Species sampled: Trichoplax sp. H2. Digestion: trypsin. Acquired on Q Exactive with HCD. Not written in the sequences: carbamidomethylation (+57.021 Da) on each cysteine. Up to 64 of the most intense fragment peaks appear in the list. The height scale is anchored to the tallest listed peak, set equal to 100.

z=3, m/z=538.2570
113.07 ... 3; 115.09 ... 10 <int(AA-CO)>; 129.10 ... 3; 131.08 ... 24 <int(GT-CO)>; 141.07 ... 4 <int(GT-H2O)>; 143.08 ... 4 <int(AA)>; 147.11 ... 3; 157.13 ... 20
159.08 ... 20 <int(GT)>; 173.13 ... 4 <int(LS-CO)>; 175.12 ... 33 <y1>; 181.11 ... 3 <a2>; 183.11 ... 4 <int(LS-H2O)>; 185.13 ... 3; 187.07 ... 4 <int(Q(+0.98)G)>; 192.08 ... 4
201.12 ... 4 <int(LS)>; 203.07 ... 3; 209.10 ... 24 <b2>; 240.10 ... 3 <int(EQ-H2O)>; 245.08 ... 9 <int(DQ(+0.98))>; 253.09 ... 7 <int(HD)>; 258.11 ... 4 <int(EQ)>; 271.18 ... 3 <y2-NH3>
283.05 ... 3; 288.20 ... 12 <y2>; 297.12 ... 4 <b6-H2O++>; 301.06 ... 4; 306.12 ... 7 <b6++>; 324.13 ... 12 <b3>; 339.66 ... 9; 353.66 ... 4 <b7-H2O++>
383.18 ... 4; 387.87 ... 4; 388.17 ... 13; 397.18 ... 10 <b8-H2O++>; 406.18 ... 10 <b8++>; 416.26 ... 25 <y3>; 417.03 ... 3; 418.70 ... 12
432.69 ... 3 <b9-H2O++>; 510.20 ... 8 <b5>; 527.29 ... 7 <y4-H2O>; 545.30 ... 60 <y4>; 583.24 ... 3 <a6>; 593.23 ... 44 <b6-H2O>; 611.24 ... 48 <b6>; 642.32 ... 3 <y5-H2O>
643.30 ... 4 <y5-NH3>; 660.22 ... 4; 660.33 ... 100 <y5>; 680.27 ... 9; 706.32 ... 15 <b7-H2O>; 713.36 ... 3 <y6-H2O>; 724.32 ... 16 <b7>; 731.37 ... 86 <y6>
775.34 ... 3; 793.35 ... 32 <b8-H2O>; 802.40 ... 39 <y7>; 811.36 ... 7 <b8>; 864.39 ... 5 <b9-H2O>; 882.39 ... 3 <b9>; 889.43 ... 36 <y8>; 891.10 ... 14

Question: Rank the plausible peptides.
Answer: AHDQ(+0.98)GTLSAADEQLR
Estimated confidence: 0.95
Other contenders: none

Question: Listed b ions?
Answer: b2, b3, b5, b6, b7, b8 and b9.

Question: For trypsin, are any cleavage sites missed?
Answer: No missed sites.